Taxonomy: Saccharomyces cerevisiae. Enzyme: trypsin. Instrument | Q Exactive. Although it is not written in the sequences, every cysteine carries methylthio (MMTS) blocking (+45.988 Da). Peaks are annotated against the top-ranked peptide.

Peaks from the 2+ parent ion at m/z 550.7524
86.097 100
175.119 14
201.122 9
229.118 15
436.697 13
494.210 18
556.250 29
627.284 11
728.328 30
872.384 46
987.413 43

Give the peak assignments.
immonium L/I = 86.097, y8 = 872.384, y9 = 987.413, y6 = 728.328, y4 = 556.250, y9++ = 494.210, b2 = 229.118, y1 = 175.119, y8++ = 436.697, y5 = 627.284, a2 = 201.122

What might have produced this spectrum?
IDGSTAHEDR (firm, 99%)

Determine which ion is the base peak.
The identity of the m/z 86.097 peak is immonium L/I: the immonium ion of leucine or isoleucine.

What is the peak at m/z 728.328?
m/z 728.328 represents y6, namely the last 6 residues (TAHEDR), charge 1+.

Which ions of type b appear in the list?
b2.

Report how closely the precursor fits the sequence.
The calculated m/z equals 550.7520; accordingly, the error equals +0.8 ppm.